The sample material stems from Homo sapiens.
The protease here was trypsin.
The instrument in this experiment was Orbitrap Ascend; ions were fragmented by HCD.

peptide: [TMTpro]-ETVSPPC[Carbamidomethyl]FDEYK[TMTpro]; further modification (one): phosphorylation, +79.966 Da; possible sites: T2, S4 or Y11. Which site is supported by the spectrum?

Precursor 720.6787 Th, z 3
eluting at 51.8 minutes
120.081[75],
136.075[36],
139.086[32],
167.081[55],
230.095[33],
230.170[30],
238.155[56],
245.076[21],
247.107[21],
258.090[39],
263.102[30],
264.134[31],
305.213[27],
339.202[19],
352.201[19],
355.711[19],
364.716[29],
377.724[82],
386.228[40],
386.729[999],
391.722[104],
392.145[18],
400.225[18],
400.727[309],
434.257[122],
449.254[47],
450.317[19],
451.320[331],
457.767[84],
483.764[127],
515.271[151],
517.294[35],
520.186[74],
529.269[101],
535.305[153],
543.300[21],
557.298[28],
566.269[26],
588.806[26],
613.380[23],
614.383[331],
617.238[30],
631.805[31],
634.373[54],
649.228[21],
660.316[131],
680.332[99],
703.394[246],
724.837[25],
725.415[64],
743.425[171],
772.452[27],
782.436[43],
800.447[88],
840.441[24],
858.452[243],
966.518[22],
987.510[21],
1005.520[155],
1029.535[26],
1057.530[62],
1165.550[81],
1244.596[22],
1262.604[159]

The fragment evidence, b2 at 535.305 and b3 at 634.373, agrees with S4 but not with T2. The modification must be on S4, not on Y11, to fit y2 at 614.383, y3 at 743.425 and y4 at 858.452. S4 carries the modification: [TMTpro]-ETVS[Phospho]PPC[Carbamidomethyl]FDEYK[TMTpro].

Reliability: high
Peaks accounted for: 451.32 is y1 | 614.38 is y2 | 743.43 is y3 | 858.45 is y4 | 1005.52 is y5 | 1165.55 is y6 | 1262.60 is y7 | 631.81 is y7^2 | 680.33 is y8^2 | 434.26 is b1 | 535.31 is b2 | 634.37 is b3 | 725.42 is y3-H2O | 840.44 is y4-H2O | 987.51 is y5-H2O | 1244.60 is y7-H2O | 517.29 is b2-H2O | 703.39 is b4-H3PO4 | 800.45 is b5-H3PO4 | 1057.53 is b7-H3PO4 | 230.10 is internal PC[Carbamidomethyl]-CO | 245.08 is internal DE | 258.09 is internal PC[Carbamidomethyl] | 263.10 is internal FD | 392.15 is internal FDE | 520.19 is internal PC[Carbamidomethyl]FD | 617.24 is internal PPC[Carbamidomethyl]FD | 649.23 is internal PC[Carbamidomethyl]FDE | 120.08 is immonium F | 136.08 is immonium Y | 305.21 is tag ion